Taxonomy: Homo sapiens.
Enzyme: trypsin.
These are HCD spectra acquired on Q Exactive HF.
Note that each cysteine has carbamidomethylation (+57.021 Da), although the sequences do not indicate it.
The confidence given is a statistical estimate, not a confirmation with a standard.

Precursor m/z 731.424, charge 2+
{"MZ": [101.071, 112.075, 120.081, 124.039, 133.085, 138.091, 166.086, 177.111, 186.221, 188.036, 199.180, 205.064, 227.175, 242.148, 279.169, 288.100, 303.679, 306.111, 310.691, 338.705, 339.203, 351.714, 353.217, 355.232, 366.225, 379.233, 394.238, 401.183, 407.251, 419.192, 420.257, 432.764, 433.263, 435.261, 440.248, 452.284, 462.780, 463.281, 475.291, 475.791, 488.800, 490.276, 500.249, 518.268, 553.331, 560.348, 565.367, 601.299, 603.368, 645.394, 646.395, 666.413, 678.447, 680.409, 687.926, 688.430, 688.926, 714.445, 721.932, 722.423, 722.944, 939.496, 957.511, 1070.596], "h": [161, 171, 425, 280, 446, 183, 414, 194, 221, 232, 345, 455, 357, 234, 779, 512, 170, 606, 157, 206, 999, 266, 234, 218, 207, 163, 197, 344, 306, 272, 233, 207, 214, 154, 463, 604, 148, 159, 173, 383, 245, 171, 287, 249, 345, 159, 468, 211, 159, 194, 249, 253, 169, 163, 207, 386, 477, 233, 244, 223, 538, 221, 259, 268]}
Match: GM[Oxidation]TLVTPLQLLLF, probability 0.99
PTMs: oxidation on M2
Theoretical neutral mass: 1460.8313 Da
Intensity explained: 45%
Cleavages seen: 8 of 12
Protein: ATP-dependent RNA helicase A (DHX9, Q08211)
Position in protein: 1058-1070
Measured neutral mass: 1460.833 Da
Cleavage: one end was not made by the enzyme
Annotation:
* 339.203 = internal-PLQ
* 279.169 = y2
* 306.111 = b3
* 452.284 = internal-PLQL
* 288.100 = b3-18
* 565.367 = internal-PLQLL
* 440.248 = internal-TPLQ
* 205.064 = b2
* 120.081 = immonium F
* 166.086 = y1
* 401.183 = b4-18
* 500.249 = b5-18
* 419.192 = b4
* 1070.596 = b10
* 957.511 = b9
* 518.268 = b5
* 722.423 = prec-18^2
* 939.496 = b9-18
* 355.232 = internal-LQL
* 601.299 = b6-18
* 101.071 = immonium Q